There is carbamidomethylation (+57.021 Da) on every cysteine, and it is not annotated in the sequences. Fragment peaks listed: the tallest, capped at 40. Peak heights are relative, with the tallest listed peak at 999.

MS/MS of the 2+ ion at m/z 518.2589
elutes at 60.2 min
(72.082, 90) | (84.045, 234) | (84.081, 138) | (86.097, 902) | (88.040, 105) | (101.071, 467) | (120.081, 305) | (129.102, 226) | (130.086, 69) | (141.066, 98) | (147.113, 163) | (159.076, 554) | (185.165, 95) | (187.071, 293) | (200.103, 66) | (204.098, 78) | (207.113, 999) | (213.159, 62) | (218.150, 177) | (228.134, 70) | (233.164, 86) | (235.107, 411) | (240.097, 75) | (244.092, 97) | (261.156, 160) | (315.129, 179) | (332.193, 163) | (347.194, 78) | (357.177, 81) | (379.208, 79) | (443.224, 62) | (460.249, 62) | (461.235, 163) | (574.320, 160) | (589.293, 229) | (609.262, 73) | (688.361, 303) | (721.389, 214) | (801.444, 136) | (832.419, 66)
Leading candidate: DAQFLNEAK
ID confidence: firm, 99%
PTMs: none
Elemental formula: C45H70N12O16
Precursor error: -0.0 ppm
Intensity explained: 60%
Bond coverage: 7 of 8
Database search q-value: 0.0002
Taxon: Glycine max
Measured neutral mass: 1034.503 Da
Residues whose order the peaks leave open: D1-A2
Peak labels:
m/z 147.113: y1
m/z 218.150: y2
m/z 347.194: y3
m/z 461.235: y4
m/z 574.320: y5
m/z 721.389: y6
m/z 187.071: b2
m/z 315.129: b3
m/z 129.102: y1-H2O
m/z 130.086: y1-NH3
m/z 443.224: y4-H2O
m/z 832.419: y7-NH3
m/z 88.040: a1
m/z 159.076: a2
m/z 200.103: internal AQ
m/z 228.134: internal LN
m/z 244.092: internal NE
m/z 357.177: internal LNE
m/z 84.045: imm E-H2O
m/z 84.081: imm K-NH3
m/z 86.097: imm L/I
m/z 101.071: imm Q
m/z 120.081: imm F

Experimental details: Biological source: Glycine max. The sample: material: leaf; setting: growth chamber, vermiculite; time: 28 days after planting. enzyme=trypsin. Run on Q Exactive HF.